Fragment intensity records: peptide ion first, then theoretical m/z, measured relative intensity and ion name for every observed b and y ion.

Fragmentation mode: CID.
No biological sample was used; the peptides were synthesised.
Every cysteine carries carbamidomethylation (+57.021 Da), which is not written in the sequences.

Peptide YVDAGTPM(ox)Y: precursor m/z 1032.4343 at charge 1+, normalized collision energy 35
329.117, 2.0 "y_2+"; 426.169, 100.0 "y_3+"; 506.225, 1.0 "b_5+"; 527.217, 6.0 "y_4+"; 607.272, 10.0 "b_6+";
655.276, 4.0 "y_6+"; 770.303, 8.0 "y_7+"; 851.360, 9.0 "b_8+"; 869.371, 2.0 "y_8+"

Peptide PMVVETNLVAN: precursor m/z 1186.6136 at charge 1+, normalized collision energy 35
427.237, 7.0 "b_4+"; 556.280, 14.0 "b_5+"; 631.341, 3.0 "y_6+"; 657.328, 8.0 "b_6+"; 760.384, 4.0 "y_7+";
771.371, 14.0 "b_7+"; 859.452, 2.0 "y_8+"; 884.455, 62.0 "b_8+"; 958.520, 1.0 "y_9+"; 983.523, 100.0 "b_9+";
1054.560, 95.0 "b_10+"

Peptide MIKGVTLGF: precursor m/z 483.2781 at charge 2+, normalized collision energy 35
166.086, 66.0 "y_1+"; 215.628, 1.0 "b_4++"; 223.108, 44.0 "y_2+"; 245.132, 23.0 "b_2+"; 265.162, 3.0 "b_5++";
336.192, 16.0 "y_3+"; 372.228, 5.0 "b_7++"; 373.227, 8.0 "b_3+"; 400.739, 58.0 "b_8++"; 417.758, 6.0 "y_8++";
430.248, 7.0 "b_4+"; 437.239, 44.0 "y_4+"; 529.317, 44.0 "b_5+"; 536.308, 3.0 "y_5+"; 593.329, 12.0 "y_6+";
630.364, 17.0 "b_6+"; 721.424, 83.0 "y_7+"; 743.448, 52.0 "b_7+"; 800.470, 100.0 "b_8+"; 834.508, 15.0 "y_8+"

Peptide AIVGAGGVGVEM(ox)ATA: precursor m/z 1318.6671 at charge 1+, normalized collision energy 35
469.277, 2.0 "b_6+"; 526.298, 5.0 "b_7+"; 538.218, 4.0 "y_5+"; 625.367, 16.0 "b_8+"; 637.286, 2.0 "y_6+";
682.388, 9.0 "b_9+"; 694.308, 17.0 "y_7+"; 781.457, 26.0 "b_10+"; 793.376, 11.0 "y_8+"; 850.398, 23.0 "y_9+";
907.419, 42.0 "y_10+"; 910.499, 30.0 "b_11+"; 978.456, 13.0 "y_11+"; 1035.478, 70.0 "y_12+"; 1057.535, 32.0 "b_12+";
1128.572, 64.0 "b_13+"; 1134.546, 46.0 "y_13+"; 1229.620, 100.0 "b_14+"; 1247.630, 5.0 "y_14+"

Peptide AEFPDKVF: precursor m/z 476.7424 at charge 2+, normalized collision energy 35
166.086, 30.0 "y_1+"; 201.087, 43.0 "b_2+"; 265.155, 3.0 "y_2+"; 303.168, 13.0 "y_5++"; 344.669, 1.0 "b_6++";
348.155, 46.0 "b_3+"; 376.703, 87.0 "y_6++"; 393.250, 9.0 "y_3+"; 394.203, 12.0 "b_7++"; 441.224, 4.0 "y_7++";
445.208, 4.0 "b_4+"; 508.277, 4.0 "y_4+"; 605.329, 100.0 "y_5+"; 688.330, 5.0 "b_6+"; 752.398, 82.0 "y_6+";
787.398, 60.0 "b_7+"